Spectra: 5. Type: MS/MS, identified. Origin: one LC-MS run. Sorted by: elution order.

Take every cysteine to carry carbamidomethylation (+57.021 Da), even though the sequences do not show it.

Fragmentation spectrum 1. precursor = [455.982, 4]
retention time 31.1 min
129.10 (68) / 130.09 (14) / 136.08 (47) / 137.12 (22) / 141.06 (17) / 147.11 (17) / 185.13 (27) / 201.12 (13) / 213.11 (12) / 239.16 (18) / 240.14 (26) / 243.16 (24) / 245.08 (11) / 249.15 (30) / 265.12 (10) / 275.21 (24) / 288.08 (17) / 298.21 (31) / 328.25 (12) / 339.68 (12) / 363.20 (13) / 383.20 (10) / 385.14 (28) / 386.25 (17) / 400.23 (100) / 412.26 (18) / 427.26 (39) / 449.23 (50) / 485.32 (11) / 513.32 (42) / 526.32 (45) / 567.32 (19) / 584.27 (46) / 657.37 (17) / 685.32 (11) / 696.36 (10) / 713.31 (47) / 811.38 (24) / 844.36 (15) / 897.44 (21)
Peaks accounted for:
147.11 y1
275.21 y2
567.32 y4
696.36 y5
811.38 y6
400.23 b3
513.32 b4
363.20 b6^2
897.44 b8
449.23 b8^2
129.10 y1-18
130.09 y1-17
386.25 y3-18
339.68 y5-18^2
383.20 b3-17
485.32 a4
245.08 int DE
288.08 int N(deam)GD
385.14 int PN(deam)GD
136.08 imm Y
Top candidate: RKDLPN(deam)GDIDEYEKK
Estimated probability: 99%
Alternatives: none found
Formula: C78H125N21O29
Backbone bonds with an ion: 9 of 14
Protein: ATP-dependent RNA helicase DDX50 (DDX50, Q9BQ39)

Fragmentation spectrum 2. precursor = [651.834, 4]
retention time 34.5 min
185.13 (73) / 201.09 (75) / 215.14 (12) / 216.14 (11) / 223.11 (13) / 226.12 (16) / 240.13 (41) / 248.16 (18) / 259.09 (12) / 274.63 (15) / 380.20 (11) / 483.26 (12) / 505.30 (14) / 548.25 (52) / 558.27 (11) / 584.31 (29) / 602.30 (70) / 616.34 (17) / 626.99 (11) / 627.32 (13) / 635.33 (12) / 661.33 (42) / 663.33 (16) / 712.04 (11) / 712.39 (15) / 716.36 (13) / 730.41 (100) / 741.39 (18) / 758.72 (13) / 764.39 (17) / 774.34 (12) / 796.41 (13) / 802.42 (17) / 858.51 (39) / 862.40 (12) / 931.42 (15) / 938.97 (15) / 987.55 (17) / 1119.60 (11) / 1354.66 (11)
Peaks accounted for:
248.16 y2
505.30 y4
730.41 y6
858.51 y7
987.55 y8
616.34 y10^2
764.39 y19^3
201.09 b2
483.26 int EKPQ
Top candidate: AEIASKEKEEEELMEKPQKETK
Estimated probability: 90%
Alternatives: none found
Formula: C110H186N28O42S
Backbone bonds with an ion: 8 of 21
Protein: Protein Red (IK, Q13123)

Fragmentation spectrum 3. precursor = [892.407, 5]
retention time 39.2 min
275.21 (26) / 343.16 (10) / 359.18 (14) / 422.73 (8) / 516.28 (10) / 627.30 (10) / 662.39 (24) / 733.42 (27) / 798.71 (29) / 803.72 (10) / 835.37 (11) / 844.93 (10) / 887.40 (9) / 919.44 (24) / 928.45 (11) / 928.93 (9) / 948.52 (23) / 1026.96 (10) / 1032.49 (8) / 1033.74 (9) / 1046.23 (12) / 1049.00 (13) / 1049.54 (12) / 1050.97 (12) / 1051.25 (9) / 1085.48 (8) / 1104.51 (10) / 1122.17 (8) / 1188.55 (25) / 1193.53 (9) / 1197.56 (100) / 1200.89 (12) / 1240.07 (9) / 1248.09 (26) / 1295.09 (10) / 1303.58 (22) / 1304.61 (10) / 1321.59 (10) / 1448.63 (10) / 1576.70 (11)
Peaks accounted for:
275.21 y2
733.42 y7
948.52 y9
1049.00 y19^2
1197.56 y22^2
798.71 y22^3
1248.09 y23^2
359.18 b3
1193.53 b10
422.73 y8-17^2
516.28 y10-18^2
1104.51 y20-18^2
1188.55 y22-18^2
343.16 int QVD
Top candidate: MQVDQEEPHVEEQQQQTPAENKAESEEMETSQAGSKDKK
Estimated probability: 90%
Alternatives: none found
Formula: C180H289N53O75S2
Backbone bonds with an ion: 8 of 38
Protein: Heat shock 70 kDa protein 4 (HSPA4, P34932)

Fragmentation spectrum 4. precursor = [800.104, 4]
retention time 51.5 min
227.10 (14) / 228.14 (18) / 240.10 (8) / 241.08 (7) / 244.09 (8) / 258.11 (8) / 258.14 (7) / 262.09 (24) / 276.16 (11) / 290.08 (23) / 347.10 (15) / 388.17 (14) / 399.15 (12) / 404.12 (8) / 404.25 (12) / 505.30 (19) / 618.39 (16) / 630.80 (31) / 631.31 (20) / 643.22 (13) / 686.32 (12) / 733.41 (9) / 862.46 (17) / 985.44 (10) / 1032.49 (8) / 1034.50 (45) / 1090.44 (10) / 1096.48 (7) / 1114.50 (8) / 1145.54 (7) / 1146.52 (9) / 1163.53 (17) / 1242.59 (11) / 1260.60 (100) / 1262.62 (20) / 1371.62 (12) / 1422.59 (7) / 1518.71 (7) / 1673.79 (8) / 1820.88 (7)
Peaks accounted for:
276.16 y2
404.25 y3
505.30 y4
618.39 y5
733.41 y6
862.46 y7
1034.50 y9
1163.53 y10
1260.60 y11
630.80 y11^2
1673.79 y15
1820.88 y16
228.14 b2
388.17 b3
258.14 y2-18
1145.54 y10-18
1146.52 y10-17
1242.59 y11-18
1371.62 y12-17
686.32 y12-17^2
227.10 int PE
240.10 int EQ-18
244.09 int EGG
258.11 int EQ
262.09 int CE-28
290.08 int CE
347.10 int CEG
399.15 int PEGD
404.12 int CEGG
643.22 int PEGDED
Top candidate: NICEGGEEMDNKFGVEQPEGDEDLTKEK
Estimated probability: 90%
Alternatives: none found
Formula: C131H205N35O54S2
Backbone bonds with an ion: 13 of 27
Protein: DNA-directed RNA polymerase II subunit RPB1 (POLR2A, P24928)

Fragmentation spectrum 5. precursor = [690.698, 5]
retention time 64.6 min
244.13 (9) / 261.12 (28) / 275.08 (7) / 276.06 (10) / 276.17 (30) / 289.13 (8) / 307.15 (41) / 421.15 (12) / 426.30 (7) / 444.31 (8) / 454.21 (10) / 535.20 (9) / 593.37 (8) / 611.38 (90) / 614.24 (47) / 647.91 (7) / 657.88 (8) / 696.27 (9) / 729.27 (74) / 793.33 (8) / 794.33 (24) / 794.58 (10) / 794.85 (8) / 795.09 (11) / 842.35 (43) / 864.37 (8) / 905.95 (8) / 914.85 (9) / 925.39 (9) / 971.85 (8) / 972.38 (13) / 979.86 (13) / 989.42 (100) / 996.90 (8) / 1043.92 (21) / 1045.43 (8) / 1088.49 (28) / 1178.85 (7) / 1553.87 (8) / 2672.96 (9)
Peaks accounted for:
307.15 y2
454.21 y3
614.24 y4
729.27 y5
842.35 y6
989.42 y7
1088.49 y8
864.37 y14^2
1043.92 y17^2
696.27 y17^3
793.33 y19^3
276.17 b2
289.13 y2-18
972.38 y7-17
244.13 int DK
261.12 int PY
275.08 int CN
276.06 int DC
421.15 int PYC
535.20 int PYCN
Top candidate: FKPYCNFDKYDEDHSGDDKVFLDCFCK
Estimated probability: 90%
Alternatives: none found
Formula: C153H213N37O49S3
Backbone bonds with an ion: 11 of 26
Protein: E3 ubiquitin-protein ligase UBR4 (UBR4, Q5T4S7)

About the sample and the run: organism=Homo sapiens. Conditions of this sample: material: cultured colon cancer cells; method: Q Exactive LC-MS/MS. Protease used: trypsin. MS/MS fragmentation: HCD.